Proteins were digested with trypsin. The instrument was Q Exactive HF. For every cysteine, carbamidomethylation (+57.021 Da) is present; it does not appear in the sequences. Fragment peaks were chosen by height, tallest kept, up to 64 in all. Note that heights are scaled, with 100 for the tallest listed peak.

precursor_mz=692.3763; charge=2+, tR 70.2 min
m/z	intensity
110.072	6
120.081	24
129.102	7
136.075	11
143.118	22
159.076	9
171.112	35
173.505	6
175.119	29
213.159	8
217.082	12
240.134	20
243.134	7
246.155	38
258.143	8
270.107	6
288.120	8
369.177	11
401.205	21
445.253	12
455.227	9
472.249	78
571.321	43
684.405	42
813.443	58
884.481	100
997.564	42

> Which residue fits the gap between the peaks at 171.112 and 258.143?
The spacing comes out at 87.031. That corresponds to serine (S), residue mass 87.032.

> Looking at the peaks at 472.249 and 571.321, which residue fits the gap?
The gap amounts to 99.072; the matching residue is valine (V) at residue mass 99.068.

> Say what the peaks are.
y1 +R 175.119
y2 +A 246.155
y4 +PE 472.249
y5 +V 571.321
y6 +L 684.405
y8 +AE 884.481
y9 +L 997.564
b2 +VA 171.112
b3 +S 258.143
b8 813.443
y4-NH3 455.227
b3-H2O 240.134
b4-H2O 369.177
a2 143.118
internal AS 159.076
internal LV 213.159
internal SE 217.082
internal EL 243.134
internal ASE-H2O 270.107
internal ASE 288.120
internal ASEL 401.205

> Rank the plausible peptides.
VASELAELVPEAR
Estimated probability: 0.99